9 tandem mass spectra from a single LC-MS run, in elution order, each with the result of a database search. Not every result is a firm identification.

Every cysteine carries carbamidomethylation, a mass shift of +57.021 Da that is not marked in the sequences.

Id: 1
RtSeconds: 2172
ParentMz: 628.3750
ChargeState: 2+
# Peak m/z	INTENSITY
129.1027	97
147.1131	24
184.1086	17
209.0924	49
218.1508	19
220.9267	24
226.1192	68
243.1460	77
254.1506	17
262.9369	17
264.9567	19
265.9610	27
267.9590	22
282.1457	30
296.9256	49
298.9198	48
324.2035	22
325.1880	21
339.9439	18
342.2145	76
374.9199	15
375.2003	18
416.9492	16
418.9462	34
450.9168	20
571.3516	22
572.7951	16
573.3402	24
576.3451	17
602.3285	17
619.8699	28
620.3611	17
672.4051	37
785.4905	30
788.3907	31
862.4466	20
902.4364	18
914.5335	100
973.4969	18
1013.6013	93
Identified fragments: nothing assigned
ID: no confident match

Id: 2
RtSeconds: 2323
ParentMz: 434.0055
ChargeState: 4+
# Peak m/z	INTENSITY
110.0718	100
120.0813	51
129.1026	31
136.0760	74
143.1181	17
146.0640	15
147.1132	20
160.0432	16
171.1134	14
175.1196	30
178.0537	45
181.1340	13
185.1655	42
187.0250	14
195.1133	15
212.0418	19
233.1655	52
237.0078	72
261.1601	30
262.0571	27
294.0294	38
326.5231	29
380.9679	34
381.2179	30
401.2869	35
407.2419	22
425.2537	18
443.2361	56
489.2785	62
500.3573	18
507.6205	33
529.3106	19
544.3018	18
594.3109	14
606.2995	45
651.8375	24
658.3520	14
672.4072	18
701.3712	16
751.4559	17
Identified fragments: nothing assigned
ID: unidentified

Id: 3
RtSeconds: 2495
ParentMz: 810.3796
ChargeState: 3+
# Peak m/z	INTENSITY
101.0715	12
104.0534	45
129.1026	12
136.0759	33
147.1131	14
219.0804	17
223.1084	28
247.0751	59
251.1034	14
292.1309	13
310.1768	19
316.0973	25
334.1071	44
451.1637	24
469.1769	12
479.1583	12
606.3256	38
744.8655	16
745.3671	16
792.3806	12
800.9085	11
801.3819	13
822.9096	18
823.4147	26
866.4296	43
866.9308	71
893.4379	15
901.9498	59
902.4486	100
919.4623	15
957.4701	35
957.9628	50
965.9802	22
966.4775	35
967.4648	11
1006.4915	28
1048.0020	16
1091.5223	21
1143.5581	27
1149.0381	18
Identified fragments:
- y1, 147.1131
- y2, 310.1768
- y5, 606.3256
- y8, 919.4623
- y17²⁺, 901.9498
- y18²⁺, 965.9802
- b2, 247.0751
- b3, 334.1071
- y1-H2O, 129.1026
- y17-NH3²⁺, 893.4379
- y18-NH3²⁺, 957.4701
- b3-H2O, 316.0973
- b4-H2O, 479.1583
- a2, 219.0804
- internal-SY-CO, 223.1084
- internal-SY, 251.1034
- internal-YQ, 292.1309
- Imm-Q, 101.0715
- Imm-M, 104.0534
- Imm-Y, 136.0759
- y17²⁺ iso1, 902.4486
- y18²⁺ iso1, 966.4775
ID: MDSYQGSGVMTLHTGQQPQAYK with an M+2 precursor
Estimated confidence: 0.70
Runners-up: MDSYQ(+0.98)GSGVMTLHTGQQPQAYK with an M+1 precursor 0.15

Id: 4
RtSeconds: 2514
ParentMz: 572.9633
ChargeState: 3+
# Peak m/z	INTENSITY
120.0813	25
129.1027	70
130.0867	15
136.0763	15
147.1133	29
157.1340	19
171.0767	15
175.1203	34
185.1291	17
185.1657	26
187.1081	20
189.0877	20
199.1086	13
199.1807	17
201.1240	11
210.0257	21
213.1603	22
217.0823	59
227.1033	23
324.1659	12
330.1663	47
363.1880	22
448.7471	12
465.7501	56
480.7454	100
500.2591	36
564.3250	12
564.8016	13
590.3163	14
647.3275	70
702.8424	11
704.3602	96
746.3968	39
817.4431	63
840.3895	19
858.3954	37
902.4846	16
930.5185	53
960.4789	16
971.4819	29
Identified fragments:
- y1, 175.1203
- y4, 500.2591
- y5, 647.3275
- y5²⁺, 324.1659
- y6, 746.3968
- b8, 858.3954
- b9, 971.4819
- b8-H2O, 840.3895
- Imm-F, 120.0813
ID: ELRDD(+14.02)GASIVFSTHR
Estimated confidence: 0.15
Runners-up: ELRD(+14.02)DGASIVFSTHR 0.15; E(+14.02)LRDDGASIVFSTHR 0.05; ELR(+14.02)DDGASIVFSTHR 0.05

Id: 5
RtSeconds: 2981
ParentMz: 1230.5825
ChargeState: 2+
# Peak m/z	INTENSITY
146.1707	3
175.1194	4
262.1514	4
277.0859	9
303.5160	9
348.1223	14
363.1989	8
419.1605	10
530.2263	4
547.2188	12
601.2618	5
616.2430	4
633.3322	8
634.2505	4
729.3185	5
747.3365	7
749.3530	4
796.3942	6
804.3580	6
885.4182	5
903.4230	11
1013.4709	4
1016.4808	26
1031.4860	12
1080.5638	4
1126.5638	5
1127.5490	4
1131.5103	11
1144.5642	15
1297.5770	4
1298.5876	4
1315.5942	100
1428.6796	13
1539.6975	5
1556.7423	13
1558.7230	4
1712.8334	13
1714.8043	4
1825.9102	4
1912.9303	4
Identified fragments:
- y1, 175.1194
- y2, 262.1514
- y3, 363.1989
- y6, 633.3322
- y7, 796.3942
- y9, 1016.4808
- y10, 1131.5103
- y12, 1315.5942
- y13, 1428.6796
- y14, 1556.7423
- y16, 1712.8334
- y17, 1825.9102
- y18, 1912.9303
- b2, 277.0859
- b3, 348.1223
- b4, 419.1605
- b5, 547.2188
- b6, 634.2505
- b7, 747.3365
- b8, 804.3580
- b9, 903.4230
- b10, 1031.4860
- b11, 1144.5642
- y11-NH3²⁺, 601.2618
- y12-H2O, 1297.5770
- y14-NH3, 1539.6975
- b6-H2O, 616.2430
- b7-H2O, 729.3185
- b9-H2O, 885.4182
- b10-H2O, 1013.4709
- b11-CH4SO, 1080.5638
- b11-H2O, 1126.5638
- b11-NH3, 1127.5490
- y12-H2O iso1, 1298.5876
ID: M(+15.99)EAAQSLGVQIPSDGYYGNVTSR with an M+1 precursor
Estimated confidence: 0.99

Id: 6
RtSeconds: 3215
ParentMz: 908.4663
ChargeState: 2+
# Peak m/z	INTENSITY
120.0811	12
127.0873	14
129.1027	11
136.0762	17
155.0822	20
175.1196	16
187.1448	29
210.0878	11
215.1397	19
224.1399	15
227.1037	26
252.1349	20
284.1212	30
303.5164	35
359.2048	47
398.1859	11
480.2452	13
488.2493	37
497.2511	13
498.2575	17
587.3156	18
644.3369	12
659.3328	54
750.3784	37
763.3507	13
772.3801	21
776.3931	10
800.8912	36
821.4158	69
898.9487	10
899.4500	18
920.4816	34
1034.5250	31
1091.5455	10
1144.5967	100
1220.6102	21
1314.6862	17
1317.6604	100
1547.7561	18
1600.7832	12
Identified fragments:
- y1, 175.1196
- y3, 359.2048
- y4, 488.2493
- y5, 587.3156
- y6, 750.3784
- y7, 821.4158
- y8, 920.4816
- y9, 1034.5250
- y10, 1220.6102
- y11, 1317.6604
- y11²⁺, 659.3328
- y13²⁺, 772.3801
- y14, 1600.7832
- y14²⁺, 800.8912
- b2, 215.1397
- b5, 498.2575
- b5-H2O, 480.2452
- a2, 187.1448
- precursor-H2O²⁺, 898.9487
- precursor-NH3²⁺, 899.4500
- internal-GP-CO, 127.0873
- internal-GP, 155.0822
- internal-PE, 227.1037
- internal-PWN, 398.1859
- internal-PWNV, 497.2511
- Imm-Y, 136.0762
ID: TIGPEPWNVAYVEPSR with an M+1 precursor
Estimated confidence: 0.99

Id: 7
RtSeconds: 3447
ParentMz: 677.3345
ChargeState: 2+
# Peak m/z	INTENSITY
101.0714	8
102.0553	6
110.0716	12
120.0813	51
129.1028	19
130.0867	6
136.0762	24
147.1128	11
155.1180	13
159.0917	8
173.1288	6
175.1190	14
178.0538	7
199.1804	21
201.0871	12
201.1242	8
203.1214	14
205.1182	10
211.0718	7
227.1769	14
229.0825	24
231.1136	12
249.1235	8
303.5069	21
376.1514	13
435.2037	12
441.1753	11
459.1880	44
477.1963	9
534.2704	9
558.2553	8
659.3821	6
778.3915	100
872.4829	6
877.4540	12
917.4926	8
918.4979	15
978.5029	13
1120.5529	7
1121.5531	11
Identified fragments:
- y1, 147.1128
- y4, 435.2037
- y5, 534.2704
- y7, 778.3915
- y8, 877.4540
- y9, 978.5029
- b2, 229.0825
- b3, 376.1514
- b4, 477.1963
- y1-H2O, 129.1028
- y1-NH3, 130.0867
- y2-NH3, 201.1242
- b2-H2O, 211.0718
- b4-H2O, 459.1880
- b5-H2O, 558.2553
- a2, 201.0871
- internal-FT-H2O, 231.1136
- internal-FT, 249.1235
- Imm-F, 120.0813
ID: (+42.01)-ADFTVPFVCGAK
Estimated confidence: 0.85

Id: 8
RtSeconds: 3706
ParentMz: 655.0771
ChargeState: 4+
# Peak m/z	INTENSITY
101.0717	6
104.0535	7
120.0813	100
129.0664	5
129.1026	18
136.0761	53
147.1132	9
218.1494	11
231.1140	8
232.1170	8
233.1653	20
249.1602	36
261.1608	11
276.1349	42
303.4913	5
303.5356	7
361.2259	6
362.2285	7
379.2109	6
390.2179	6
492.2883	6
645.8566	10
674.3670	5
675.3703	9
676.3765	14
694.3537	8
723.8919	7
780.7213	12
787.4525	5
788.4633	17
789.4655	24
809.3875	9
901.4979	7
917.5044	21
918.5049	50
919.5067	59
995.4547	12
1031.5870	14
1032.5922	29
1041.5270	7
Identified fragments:
- y3, 379.2109
- y4, 492.2883
- y6, 694.3537
- y7, 809.3875
- y8, 995.4547
- y11²⁺, 675.3703
- y12²⁺, 723.8919
- y19³⁺, 780.7213
- a2, 249.1602
- Imm-Q, 101.0717
- Imm-M, 104.0535
- Imm-F, 120.0813
- Imm-Y, 136.0761
ID: YLMQDFEKDPIKIWDSDIFGR with an M+1 precursor
Estimated confidence: 0.85

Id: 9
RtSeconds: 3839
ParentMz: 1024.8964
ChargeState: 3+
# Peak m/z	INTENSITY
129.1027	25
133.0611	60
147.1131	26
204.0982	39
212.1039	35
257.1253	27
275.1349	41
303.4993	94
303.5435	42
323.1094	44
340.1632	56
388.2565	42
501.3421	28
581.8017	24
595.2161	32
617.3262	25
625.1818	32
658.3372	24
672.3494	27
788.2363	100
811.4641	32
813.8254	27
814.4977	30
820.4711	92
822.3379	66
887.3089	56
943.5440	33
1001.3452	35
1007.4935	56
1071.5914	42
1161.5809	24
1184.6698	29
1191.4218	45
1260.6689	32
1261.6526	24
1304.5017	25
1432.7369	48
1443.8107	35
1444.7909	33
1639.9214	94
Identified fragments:
- y1, 147.1131
- y3, 388.2565
- y4, 501.3421
- y7, 814.4977
- y8, 943.5440
- y9, 1071.5914
- y10, 1184.6698
- y13, 1443.8107
- y15, 1639.9214
- y15²⁺, 820.4711
- b5, 617.3262
- b10, 1161.5809
- b11, 1260.6689
- b13, 1432.7369
- y1-H2O, 129.1027
- y15-H2O²⁺, 811.4641
- b12-H2O²⁺, 672.3494
ID: IKEVM(+15.99)TSENLVTAPVGTTLQEAELLLQK with an M+1 precursor
Estimated confidence: 0.90

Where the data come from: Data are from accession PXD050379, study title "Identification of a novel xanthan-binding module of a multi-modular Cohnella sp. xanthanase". Taxon: Cohnella sp. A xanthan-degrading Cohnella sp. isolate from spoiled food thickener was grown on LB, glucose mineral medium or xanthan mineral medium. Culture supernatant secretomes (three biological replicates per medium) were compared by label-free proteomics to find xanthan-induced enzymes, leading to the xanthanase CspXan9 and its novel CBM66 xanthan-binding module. Sample details: strain: 56 VKM B-36720; genome: JAZDQE000000000; material: culture supernatant (secretome); extract: in-gel tryptic digest. The proteins underwent trypsin digestion. The spectra come from Q Exactive HF, and fragmentation was by HCD.